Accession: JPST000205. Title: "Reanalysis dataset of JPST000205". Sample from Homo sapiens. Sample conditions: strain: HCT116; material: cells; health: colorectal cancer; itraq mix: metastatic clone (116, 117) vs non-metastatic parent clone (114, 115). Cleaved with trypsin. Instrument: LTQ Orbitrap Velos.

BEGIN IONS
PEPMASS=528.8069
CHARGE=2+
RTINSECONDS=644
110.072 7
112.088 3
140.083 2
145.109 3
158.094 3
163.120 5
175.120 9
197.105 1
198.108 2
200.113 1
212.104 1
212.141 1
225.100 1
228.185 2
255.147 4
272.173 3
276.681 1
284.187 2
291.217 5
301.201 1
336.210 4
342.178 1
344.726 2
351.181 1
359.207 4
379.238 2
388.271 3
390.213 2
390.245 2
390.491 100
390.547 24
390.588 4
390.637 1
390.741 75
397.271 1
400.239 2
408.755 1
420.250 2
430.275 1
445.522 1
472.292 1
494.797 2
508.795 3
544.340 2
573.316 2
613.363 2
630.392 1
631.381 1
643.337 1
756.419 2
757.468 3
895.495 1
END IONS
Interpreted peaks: 110.07 -> immonium H, 112.09 -> immonium R-NH3, 145.11 -> cleaved tag, 158.09 -> y1-NH3, 175.12 -> y1, 255.15 -> y2-NH3, 272.17 -> y2, 397.27 -> b2-NH3, 544.34 -> b3-NH3, 630.39 -> b4-H2O, 631.38 -> b4-NH3, 643.34 -> y5, 756.42 -> y6
Call: [iTRAQ4plex]-RLFSHPR
Conf.: high, 90%
Calculated monoisotopic mass: 1055.6110 Da
Mass error: -11.1 ppm
Explained intensity: 13%
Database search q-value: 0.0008
Protein: Isoform 2 of Ribonucleoprotein PTB-binding 1 (RAVER1, Q8IY67-2)
Residues: 596-602
Protein's organism: Homo sapiens
Precursor neutral mass: 1055.599 Da
Residues the ladder does not order: F3-H5